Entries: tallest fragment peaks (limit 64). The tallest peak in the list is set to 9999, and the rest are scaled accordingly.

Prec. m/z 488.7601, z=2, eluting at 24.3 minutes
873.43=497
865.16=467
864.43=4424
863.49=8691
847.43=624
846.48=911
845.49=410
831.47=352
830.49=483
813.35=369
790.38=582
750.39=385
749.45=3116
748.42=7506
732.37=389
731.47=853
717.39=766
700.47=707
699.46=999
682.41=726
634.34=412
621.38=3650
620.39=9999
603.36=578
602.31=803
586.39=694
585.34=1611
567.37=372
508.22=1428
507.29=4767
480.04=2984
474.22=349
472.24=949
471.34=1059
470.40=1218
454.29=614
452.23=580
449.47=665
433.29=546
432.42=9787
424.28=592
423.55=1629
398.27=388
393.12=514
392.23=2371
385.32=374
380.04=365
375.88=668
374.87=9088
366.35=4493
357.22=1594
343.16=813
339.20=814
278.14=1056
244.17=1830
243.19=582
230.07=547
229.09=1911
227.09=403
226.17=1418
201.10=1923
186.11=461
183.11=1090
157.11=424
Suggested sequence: LDKLDNMK (99%)
Formula: C41H73N11O14S; Precursor error: -0.3 ppm; Intensity explained: 78%; Bond coverage: 7 of 7; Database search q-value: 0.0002; Neutral mass: 975.506 Da
Peak assignments:
873.43=497 = ?
865.16=467 = ?
864.43=4424 = y7 isotope
863.49=8691 = y7
847.43=624 = y7-NH3 isotope
846.48=911 = y7-NH3
845.49=410 = y7-H2O
831.47=352 = ?
830.49=483 = b7
813.35=369 = b7-NH3
790.38=582 = ?
750.39=385 = ?
749.45=3116 = y6 isotope
748.42=7506 = y6
732.37=389 = y6-NH3 isotope
731.47=853 = y6-NH3
717.39=766 = ?
700.47=707 = ?
699.46=999 = b6
682.41=726 = b6-NH3
634.34=412 = ?
621.38=3650 = y5 isotope
620.39=9999 = y5
603.36=578 = ?
602.31=803 = y5-H2O
586.39=694 = b5 isotope
585.34=1611 = b5
567.37=372 = b5-H2O
508.22=1428 = y4 isotope
507.29=4767 = y4
480.04=2984 = parent-H2O^2+
474.22=349 = ?
472.24=949 = ?
471.34=1059 = ?
470.40=1218 = b4
454.29=614 = ?
452.23=580 = b4-H2O
449.47=665 = ?
433.29=546 = ?
432.42=9787 = y7^2+
424.28=592 = ?
423.55=1629 = ?
398.27=388 = ?
393.12=514 = y3 isotope
392.23=2371 = y3
385.32=374 = ?
380.04=365 = ?
375.88=668 = ?
374.87=9088 = y6^2+
366.35=4493 = ?
357.22=1594 = b3
343.16=813 = ?
339.20=814 = b3-H2O
278.14=1056 = y2
244.17=1830 = ?
243.19=582 = ?
230.07=547 = ?
229.09=1911 = b2
227.09=403 = ?
226.17=1418 = ?
201.10=1923 = a2
186.11=461 = ?
183.11=1090 = ?
157.11=424 = ?

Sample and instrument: Sample conditions: organism: enrichment culture (Acetobacterium wieringae and Comamonas sp.); material: cells; medium: H2/bicarbonate minimal medium; treatment: no isoprene; time: 10 days. Protein cleavage by trypsin. Data were collected with HCD fragmentation on Orbitrap Fusion Lumos. Low-resolution MS/MS; allow 0.5 m/z on fragment masses.